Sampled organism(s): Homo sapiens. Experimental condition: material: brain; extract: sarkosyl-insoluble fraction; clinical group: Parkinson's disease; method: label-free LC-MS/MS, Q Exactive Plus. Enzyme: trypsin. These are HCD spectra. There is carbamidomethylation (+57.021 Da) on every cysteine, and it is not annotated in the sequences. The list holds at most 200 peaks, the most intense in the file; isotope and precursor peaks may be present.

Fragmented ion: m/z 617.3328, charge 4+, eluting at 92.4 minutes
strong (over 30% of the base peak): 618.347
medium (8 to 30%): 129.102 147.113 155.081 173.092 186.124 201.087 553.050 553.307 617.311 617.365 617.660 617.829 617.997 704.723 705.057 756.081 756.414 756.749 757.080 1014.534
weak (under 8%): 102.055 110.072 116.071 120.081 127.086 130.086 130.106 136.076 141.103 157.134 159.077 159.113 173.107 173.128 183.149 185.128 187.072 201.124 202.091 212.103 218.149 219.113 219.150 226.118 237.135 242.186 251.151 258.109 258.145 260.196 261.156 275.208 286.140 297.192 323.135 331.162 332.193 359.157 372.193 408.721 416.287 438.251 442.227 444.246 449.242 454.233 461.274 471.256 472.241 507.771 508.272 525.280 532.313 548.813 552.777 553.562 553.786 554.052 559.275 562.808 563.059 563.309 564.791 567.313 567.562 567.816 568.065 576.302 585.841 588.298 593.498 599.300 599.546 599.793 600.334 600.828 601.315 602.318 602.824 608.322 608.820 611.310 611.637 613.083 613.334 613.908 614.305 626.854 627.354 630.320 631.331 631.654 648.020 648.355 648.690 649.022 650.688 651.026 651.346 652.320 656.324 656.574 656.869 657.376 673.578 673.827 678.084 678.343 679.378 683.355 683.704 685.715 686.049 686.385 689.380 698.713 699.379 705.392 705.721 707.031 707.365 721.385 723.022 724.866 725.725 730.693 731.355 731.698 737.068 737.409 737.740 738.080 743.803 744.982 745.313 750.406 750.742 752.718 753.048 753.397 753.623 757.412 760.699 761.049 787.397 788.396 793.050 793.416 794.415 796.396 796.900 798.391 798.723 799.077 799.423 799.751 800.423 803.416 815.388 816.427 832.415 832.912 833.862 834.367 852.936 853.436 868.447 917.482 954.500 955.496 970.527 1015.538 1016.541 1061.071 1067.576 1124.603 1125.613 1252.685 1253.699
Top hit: AEGPGLSRTGVELGKPTHFTVNAK
Conf.: 99%
Modified residues: none; Calculated monoisotopic mass: 2465.3027 Da; Mass error: -0.2 ppm; Explained intensity: 42%; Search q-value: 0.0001; From protein: Filamin-A (FLNA, P21333); Residues whose order the peaks leave open: A1-E2, S7-T9, G10-V11, G14-K15, T20-V21
Fragment ions: 129.102 y1-H2O, 173.092 a2, 756.414 y22+++ isotope, 705.057 y20+++ isotope, 756.081 y22+++, 756.749 y22+++ 2nd isotope, 147.113 y1, 201.087 b2, 704.723 y20+++, 1014.534 y9, 757.080 y22+++ 3rd isotope, 648.355 y12-NH3++, 737.409 y21+++ isotope, 102.055 E immonium, 507.771 y9++, 705.392 y20+++ 2nd isotope, 110.072 H immonium, 120.081 F immonium, 600.334 y11++, 1015.538 y9 isotope, 737.068 y21+++, 130.086 y1-NH3, 648.020 y18+++, 657.376 y12++ isotope, 567.562 y22++++ isotope, 508.272 y9++ isotope, 686.049 y19+++ isotope, 567.313 y22++++, 679.378 y6, 218.149 y2, 737.740 y21+++ 2nd isotope, 705.721 y20+++ 3rd isotope, 258.109 b3, 750.406 b22+++, 563.309 y10-NH3++, 656.869 y12++, 721.385 y13++, 532.313 y5, 1016.541 y9 2nd isotope, 799.423 y15++, 685.715 y19+++, 750.742 b22+++ isotope, 613.083 p-NH3++++, 816.427 y7, 568.065 y22++++ 3rd isotope, 1124.603 y10-H2O, 567.816 y22++++ 2nd isotope, 201.124 y2-NH3, 212.103 internal GPG, 408.721 y7++, 438.251 y12+++, 130.106 y1-H2O isotope, 738.080 y21+++ 3rd isotope, 1125.613 y10-H2O isotope, 202.091 b2 isotope, 613.334 p-NH3++++ isotope, 686.385 y19+++ 2nd isotope, 332.193 y3, 562.808 y10-H2O++, 917.482 y8, 258.145 y5-NH3++, 286.140 internal GVE